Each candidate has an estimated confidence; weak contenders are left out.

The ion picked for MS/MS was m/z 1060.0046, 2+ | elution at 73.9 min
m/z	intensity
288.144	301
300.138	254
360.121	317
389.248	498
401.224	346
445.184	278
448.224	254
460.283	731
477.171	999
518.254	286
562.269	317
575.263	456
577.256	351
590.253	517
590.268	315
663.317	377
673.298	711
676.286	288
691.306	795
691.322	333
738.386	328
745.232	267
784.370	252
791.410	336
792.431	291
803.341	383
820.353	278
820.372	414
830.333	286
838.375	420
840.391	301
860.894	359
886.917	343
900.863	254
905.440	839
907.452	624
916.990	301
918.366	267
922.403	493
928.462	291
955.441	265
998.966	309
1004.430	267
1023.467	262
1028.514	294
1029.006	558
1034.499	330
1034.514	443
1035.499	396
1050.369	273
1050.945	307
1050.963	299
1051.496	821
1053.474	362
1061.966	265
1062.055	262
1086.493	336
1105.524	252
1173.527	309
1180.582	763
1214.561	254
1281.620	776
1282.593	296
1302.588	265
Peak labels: 389.25 -> y3+; 460.28 -> y4+; 477.17 -> b4+; 590.25 -> b5+; 673.30 -> b6-H2O+; 691.31 -> b6+; 820.37 -> b7-H2O+; 838.38 -> b7+; 886.92 -> y15-NH3++; 905.44 -> y8+; 922.40 -> b8-NH3+; 1051.50 -> p-NH3++; 1086.49 -> b9+; 1180.58 -> y10+; 1214.56 -> b10+; 1281.62 -> y11+
Putative IDs:
1) NSQM(+15.99)ITFTFQN(+0.98)GC(+71.04)VATLR (40%)
2) NSQM(+15.99)ITFTFQNGC(+71.04)VATLR(+0.98) (10%)
Same sequence; the site is what is uncertain.

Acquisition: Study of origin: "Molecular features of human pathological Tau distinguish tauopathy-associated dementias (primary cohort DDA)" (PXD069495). Sample from Homo sapiens. Sample details: material: cerebral cortex; clinical group: chronic traumatic encephalopathy; extract: sarkosyl-insoluble fraction. The digesting enzyme was trypsin. The spectra were recorded on timsTOF Pro.